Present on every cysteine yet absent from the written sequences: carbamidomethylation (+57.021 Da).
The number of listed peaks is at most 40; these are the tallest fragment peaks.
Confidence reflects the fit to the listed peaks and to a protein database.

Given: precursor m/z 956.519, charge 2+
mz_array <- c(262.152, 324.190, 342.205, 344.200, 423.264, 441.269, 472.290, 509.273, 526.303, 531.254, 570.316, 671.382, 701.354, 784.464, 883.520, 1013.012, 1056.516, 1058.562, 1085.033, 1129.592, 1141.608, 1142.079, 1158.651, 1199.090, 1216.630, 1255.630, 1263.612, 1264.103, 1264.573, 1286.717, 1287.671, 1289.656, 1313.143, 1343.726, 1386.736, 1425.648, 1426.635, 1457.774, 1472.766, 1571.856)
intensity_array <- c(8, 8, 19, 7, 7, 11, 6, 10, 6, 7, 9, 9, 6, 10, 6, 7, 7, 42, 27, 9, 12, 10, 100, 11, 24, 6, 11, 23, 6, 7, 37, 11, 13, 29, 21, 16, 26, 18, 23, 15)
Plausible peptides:
1. GVANLAVASAPLFGLGPDSR, probability 45%
2. GVANIAVASAPLFGLGPDSR, probability 45%
The sequence fits with Ile and with Leu.
Peak assignments (best match): 262.152 is y2 +SR, 531.254 is y5 +GPD, 701.354 is y7 +GL, 1058.562 is y10 +PLF, 1129.592 is y11 +A, 1216.630 is y12 +S, 1287.671 is y13 +A, 1386.736 is y14 +V, 1457.774 is y15 +A, 526.303 is b6, 509.273 is b6-17
Another precursor seems to contribute: EIVVEGQPGEELFVVIR/2 at m/z 957.03, with 441.269 is b4, 570.316 is b5, 1158.651 is y10, 1286.717 is y11, 1343.726 is y12, 1472.766 is y13

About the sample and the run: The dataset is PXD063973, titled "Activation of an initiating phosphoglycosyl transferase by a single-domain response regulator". The sample under study is from Myxococcus xanthus DK 1622. Cells grown exponentially in 1% CTT broth; whole-cell SLS lysis, trypsin digest and DIA, or biotin labelling, streptavidin pull-down and on-bead digest with DDA; nanoLC C18, Orbitrap Exploris 480, HCD. Sample conditions: strain: DK1622 background; material: cells. Enzymatic digestion was performed using trypsin. Recorded with HCD fragmentation (instrument: Orbitrap Exploris 480).